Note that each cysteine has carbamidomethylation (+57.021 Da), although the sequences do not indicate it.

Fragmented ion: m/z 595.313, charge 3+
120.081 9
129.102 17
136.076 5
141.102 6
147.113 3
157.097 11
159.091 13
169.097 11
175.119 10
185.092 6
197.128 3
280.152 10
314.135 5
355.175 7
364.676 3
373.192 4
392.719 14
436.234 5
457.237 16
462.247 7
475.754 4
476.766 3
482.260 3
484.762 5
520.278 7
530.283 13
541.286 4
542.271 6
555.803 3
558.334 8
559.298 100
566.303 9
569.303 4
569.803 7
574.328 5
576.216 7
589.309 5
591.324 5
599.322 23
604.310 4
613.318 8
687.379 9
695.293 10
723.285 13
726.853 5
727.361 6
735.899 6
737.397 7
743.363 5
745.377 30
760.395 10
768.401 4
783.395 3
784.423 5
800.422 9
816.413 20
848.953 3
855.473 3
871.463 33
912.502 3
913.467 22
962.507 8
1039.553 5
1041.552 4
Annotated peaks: y1 175.12; y3 462.25; y4 559.30; y4²⁺ 280.15; y5 745.38; y5²⁺ 373.19; y6 816.41; y7 913.47; y7²⁺ 457.24; y8 1041.55; y12²⁺ 735.90; y13²⁺ 800.42; y14²⁺ 848.95; y14³⁺ 566.30; b2 185.09; b3 314.14; b5 569.30; b7 743.36; b8 871.46; b8²⁺ 436.23; b9²⁺ 484.76; b10 1039.55; b10²⁺ 520.28; b11²⁺ 613.32; y4-H2O 541.29; y4-NH3 542.27; y5-H2O 727.36; y5-NH3²⁺ 364.68; b9-H2O²⁺ 475.75; b11-H2O²⁺ 604.31; a2 157.10; p-H2O³⁺ 589.31; int. PA-CO 141.10; int. PA 169.10; int. PAW 355.18; W immonium 159.09
Sequence: SPEVRSSKPAWPTWR
Certainty: 99%
Other possibilities: n/a
Mods: none; Elemental formula: C81H122N24O22; Cleavages seen: 11 of 14

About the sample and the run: Sample conditions: run type: standard. Fragmentation: HCD. Source: synthetic peptides.